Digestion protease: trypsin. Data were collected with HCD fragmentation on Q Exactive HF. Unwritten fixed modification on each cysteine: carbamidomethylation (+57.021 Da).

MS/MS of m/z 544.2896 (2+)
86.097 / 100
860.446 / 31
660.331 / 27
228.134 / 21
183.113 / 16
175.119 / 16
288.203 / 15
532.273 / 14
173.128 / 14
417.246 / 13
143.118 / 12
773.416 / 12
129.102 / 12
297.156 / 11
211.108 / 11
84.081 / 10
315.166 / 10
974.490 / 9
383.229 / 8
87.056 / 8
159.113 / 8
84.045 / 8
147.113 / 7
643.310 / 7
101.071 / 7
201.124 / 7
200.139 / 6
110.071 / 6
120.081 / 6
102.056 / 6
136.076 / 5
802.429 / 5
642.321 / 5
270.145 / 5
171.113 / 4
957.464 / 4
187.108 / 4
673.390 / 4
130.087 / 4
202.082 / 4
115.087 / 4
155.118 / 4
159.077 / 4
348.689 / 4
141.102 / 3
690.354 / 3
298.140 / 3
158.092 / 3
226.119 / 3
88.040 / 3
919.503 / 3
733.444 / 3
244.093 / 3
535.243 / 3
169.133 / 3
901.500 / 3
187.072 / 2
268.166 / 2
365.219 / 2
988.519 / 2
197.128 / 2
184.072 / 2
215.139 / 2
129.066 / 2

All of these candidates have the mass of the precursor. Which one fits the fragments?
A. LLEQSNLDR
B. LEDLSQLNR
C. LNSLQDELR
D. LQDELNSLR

(C)

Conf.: 0.99
Ion assignments:
- 175.119: y1
- 288.203: y2
- 417.246: y3
- 532.273: y4
- 660.331: y5
- 773.416: y6
- 860.446: y7
- 974.490: y8
- 228.134: b2
- 315.166: b3
- 158.092: y1-NH3
- 642.321: y5-H2O
- 643.310: y5-NH3
- 957.464: y8-NH3
- 211.108: b2-NH3
- 297.156: b3-H2O
- 298.140: b3-NH3
- 200.139: a2
- 173.128: SL-CO internal
- 183.113: SL-H2O internal
- 184.072: NS-H2O internal
- 201.124: SL internal
- 202.082: NS internal
- 244.093: QD internal
- 84.045: immonium E-H2O
- 86.097: immonium L/I
- 87.056: immonium N
- 88.040: immonium D
- 101.071: immonium Q
- 102.056: immonium E